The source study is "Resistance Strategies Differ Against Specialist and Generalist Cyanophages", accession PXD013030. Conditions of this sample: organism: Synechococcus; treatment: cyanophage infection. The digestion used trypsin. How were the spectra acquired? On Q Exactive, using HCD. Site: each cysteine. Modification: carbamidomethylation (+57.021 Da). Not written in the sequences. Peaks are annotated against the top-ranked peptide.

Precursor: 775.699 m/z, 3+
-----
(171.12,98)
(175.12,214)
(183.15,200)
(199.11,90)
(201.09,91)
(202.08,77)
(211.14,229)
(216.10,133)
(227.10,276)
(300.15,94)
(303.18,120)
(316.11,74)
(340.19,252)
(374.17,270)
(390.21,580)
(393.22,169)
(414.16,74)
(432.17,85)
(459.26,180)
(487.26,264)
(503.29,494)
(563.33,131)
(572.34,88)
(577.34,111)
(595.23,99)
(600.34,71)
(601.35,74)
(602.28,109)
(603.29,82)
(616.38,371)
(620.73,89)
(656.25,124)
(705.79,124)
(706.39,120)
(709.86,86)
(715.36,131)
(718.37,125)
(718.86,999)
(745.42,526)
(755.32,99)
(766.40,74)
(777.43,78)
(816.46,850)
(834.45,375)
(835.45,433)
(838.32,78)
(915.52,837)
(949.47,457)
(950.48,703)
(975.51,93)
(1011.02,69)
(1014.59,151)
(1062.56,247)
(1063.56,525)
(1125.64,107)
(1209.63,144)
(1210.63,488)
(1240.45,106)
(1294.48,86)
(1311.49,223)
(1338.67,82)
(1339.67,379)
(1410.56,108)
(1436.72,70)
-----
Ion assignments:
y1 +R: 175.12
y2 +Q: 303.18
y3 +S: 390.21
y4 +I: 503.29
y5 +L: 616.38
y6 +E: 745.42
y7 +A: 816.46
y8 +V: 915.52
y9 +V: 1014.59
b2 +NS: 202.08
b4 +TE: 432.17
b5 +Y: 595.23
b7 +DQ: 838.32
b11: 1240.45
b12 +A: 1311.49
b13 +V: 1410.56
b4-H2O: 414.16
b12-NH3: 1294.48
int(VAE): 300.15
int(AED): 316.11
Peptide: NSTEYDQSAEDAVVAELISQR
Confidence: high
Elemental formula: C96H153N27O40
Calculated mass: 2324.0768 Da
Matched intensity: 36%
Bond coverage: 14 of 20
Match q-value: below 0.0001
Precursor neutral mass: 2324.075 Da
Likely also present: LPEFLDGAEAIAFR, charge 2, m/z 774.91; its peaks: b2 211.14, b3 340.19, y3 393.22, b4 487.26, y5 577.34, b5 600.34, y6 706.39, b6 715.36, y8 834.45, y9 949.47, y10 1062.56, y12 1338.67